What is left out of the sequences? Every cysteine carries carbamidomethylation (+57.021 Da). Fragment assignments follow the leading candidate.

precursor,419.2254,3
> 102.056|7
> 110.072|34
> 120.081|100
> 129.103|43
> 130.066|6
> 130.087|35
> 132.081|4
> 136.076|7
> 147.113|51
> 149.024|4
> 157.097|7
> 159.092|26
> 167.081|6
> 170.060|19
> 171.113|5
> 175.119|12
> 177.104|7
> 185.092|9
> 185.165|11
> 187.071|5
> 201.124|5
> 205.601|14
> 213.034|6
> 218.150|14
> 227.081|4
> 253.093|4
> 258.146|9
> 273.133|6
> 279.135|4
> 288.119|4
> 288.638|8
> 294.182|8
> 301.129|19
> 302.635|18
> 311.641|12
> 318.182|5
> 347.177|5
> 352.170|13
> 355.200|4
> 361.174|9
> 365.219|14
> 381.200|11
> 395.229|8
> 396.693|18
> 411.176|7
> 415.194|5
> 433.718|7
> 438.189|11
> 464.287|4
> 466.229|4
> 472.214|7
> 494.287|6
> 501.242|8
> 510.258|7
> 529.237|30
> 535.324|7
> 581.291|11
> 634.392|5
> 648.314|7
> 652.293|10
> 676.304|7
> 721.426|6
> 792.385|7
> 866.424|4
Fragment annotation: 110.07 [immonium H]; 120.08 [immonium F]; 129.10 [y(1)-H2O]; 130.09 [y(1)-NH3]; 136.08 [immonium Y]; 147.11 [y(1)]; 157.10 [internal PS-CO]; 167.08 [internal PS-H2O]; 171.11 [internal VA]; 185.09 [internal PS]; 201.12 [y(2)-NH3]; 218.15 [y(2)]; 258.15 [internal SVA]; 273.13 [a(2)]; 301.13 [b(2)]; 302.64 [b(5)-H2O^2+]; 311.64 [b(5)^2+]; 318.18 [internal AVF]; 352.17 [b(6)-H2O^2+]; 355.20 [internal PSVA]; 361.17 [b(6)^2+]; 365.22 [y(3)]; 396.69 [b(7)^2+]; 438.19 [b(3)]; 464.29 [y(4)]; 535.32 [y(5)]; 634.39 [y(6)]; 721.43 [y(7)]; 792.39 [b(7)]
Peptide call: HYHPSVAVFAK (prob. 99%)
Mods: none | Elemental formula: C60H86N16O14 | Mass error: +2.7 ppm | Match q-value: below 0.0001 | Source protein: Uncharacterized protein F23B12.7 (F23B12.7, Q19753) | Order not shown by the fragments: H1-Y2
Looks chimeric with: REEGGFADTFK, 3+, precursor 419.54. Ions: 294.18 [y(2)]; 395.23 [y(3)]; 415.19 [b(3)]; 472.21 [b(4)]; 510.26 [y(4)]; 529.24 [b(5)]; 581.29 [y(5)]; 676.30 [b(6)]

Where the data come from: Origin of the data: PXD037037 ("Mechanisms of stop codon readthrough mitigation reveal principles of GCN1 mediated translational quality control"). The study's record names Caenorhabditis elegans and Homo sapiens. Proteins were subjected to digestion with trypsin. Spectra from Q Exactive HF, fragmentation method HCD.